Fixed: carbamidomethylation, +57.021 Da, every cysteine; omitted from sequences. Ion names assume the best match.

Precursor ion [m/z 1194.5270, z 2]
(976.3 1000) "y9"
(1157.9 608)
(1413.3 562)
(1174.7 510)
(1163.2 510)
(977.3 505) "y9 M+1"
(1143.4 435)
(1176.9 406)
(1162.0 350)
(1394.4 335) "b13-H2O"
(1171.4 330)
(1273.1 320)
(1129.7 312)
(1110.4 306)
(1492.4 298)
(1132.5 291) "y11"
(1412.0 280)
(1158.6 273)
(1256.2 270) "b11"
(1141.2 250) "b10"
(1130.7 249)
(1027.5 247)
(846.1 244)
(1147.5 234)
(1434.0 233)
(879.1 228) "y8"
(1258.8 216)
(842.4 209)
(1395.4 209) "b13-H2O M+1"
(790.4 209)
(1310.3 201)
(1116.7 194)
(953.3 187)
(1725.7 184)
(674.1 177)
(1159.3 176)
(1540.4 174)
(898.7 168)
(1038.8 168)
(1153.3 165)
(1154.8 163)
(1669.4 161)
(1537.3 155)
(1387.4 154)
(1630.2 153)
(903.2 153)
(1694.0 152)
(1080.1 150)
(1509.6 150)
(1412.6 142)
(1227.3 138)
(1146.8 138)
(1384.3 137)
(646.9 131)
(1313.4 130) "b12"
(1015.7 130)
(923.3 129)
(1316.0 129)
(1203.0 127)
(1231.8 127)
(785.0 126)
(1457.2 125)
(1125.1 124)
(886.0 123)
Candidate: M[Oxidation]LMDGGVEYEDGVPATETQMAK
Probability correct: 0.35
Other candidates: MLM[Oxidation]DGGVEYEDGVPATETQMAK [0.25]; another sequence or form [0.40]
The peaks do not settle the modification site.
Precursor neutral mass: 2387.039 Da

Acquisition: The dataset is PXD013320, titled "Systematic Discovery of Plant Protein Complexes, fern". This sample is of Ceratopteris richardii origin. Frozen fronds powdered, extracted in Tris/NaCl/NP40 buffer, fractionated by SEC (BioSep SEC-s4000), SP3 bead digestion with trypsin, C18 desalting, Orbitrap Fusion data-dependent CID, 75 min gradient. The protease used was trypsin. Spectra from Orbitrap Fusion. Low-resolution MS/MS; allow 0.5 m/z on fragment masses.